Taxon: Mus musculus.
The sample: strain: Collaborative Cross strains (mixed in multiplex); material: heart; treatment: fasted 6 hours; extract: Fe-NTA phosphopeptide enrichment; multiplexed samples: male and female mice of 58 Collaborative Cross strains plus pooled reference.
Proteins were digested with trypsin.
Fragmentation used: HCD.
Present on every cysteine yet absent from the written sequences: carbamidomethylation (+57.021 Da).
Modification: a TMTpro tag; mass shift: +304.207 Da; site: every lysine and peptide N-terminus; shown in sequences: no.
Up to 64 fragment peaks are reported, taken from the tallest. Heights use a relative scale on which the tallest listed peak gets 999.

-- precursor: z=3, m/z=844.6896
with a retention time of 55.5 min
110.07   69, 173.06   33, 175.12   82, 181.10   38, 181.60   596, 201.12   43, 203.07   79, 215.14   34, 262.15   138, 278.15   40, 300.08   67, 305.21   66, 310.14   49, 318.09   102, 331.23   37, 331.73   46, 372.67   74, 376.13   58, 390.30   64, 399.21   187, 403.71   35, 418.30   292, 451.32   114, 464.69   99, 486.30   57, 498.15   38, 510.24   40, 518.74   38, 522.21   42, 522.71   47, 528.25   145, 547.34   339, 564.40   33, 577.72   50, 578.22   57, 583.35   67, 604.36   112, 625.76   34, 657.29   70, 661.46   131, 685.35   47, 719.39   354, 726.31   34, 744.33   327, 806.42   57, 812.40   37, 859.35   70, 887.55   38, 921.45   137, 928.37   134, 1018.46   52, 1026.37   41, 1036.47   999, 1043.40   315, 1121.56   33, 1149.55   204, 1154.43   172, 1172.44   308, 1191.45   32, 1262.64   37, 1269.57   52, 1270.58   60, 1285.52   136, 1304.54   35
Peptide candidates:
1. LEGDSDDLLEDS[Phospho]DSEEHSR (firm, 99%)
Modifications: phosphorylation on S12
Precursor mass error: -1.6 ppm
Protein: Dual E2 ubiquitin-conjugating enzyme/E3 ubiquitin-protein ligase BIRC6 (Birc6, O88738)
Organism: Mus musculus
Stretches of unproven order: E10-S12
Peaks accounted for:
110.07   69 <Imm-H>, 173.06   33 <int GD>, 175.12   82 <y1>, 181.10   38 <?>, 181.60   596 <?>, 201.12   43 <?>, 203.07   79 <int DS>, 215.14   34 <?>, 262.15   138 <y2>, 278.15   40 <?>, 300.08   67 <int DSD-H2O>, 305.21   66 <cleaved tag>, 310.14   49 <?>, 318.09   102 <int DSD>, 331.23   37 <?>, 331.73   46 <?>, 372.67   74 <y6++>, 376.13   58 <?>, 390.30   64 <a1>, 399.21   187 <y3>, 403.71   35 <?>, 418.30   292 <b1>, 451.32   114 <?>, 464.69   99 <y8-H3PO4++>, 486.30   57 <?>, 498.15   38 <?>, 510.24   40 <y4-H2O>, 518.74   38 <?>, 522.21   42 <y9-H3PO4++>, 522.71   47 <y9-H3PO4++ isotope>, 528.25   145 <y4>, 547.34   339 <b2>, 564.40   33 <?>, 577.72   50 <?>, 578.22   57 <?>, 583.35   67 <?>, 604.36   112 <b3>, 625.76   34 <?>, 657.29   70 <y5>, 661.46   131 <?>, 685.35   47 <?>, 719.39   354 <b4>, 726.31   34 <y6-H2O>, 744.33   327 <y6>, 806.42   57 <b5>, 812.40   37 <?>, 859.35   70 <y7>, 887.55   38 <?>, 921.45   137 <b6>, 928.37   134 <y8-H3PO4>, 1018.46   52 <b7-H2O>, 1026.37   41 <?>, 1036.47   999 <b7>, 1043.40   315 <y9-H3PO4>, 1121.56   33 <a8>, 1149.55   204 <b8>, 1154.43   172 <?>, 1172.44   308 <y10-H3PO4>, 1191.45   32 <?>, 1262.64   37 <b9>, 1269.57   52 <?>, 1270.58   60 <?>, 1285.52   136 <y11-H3PO4>, 1304.54   35 <?>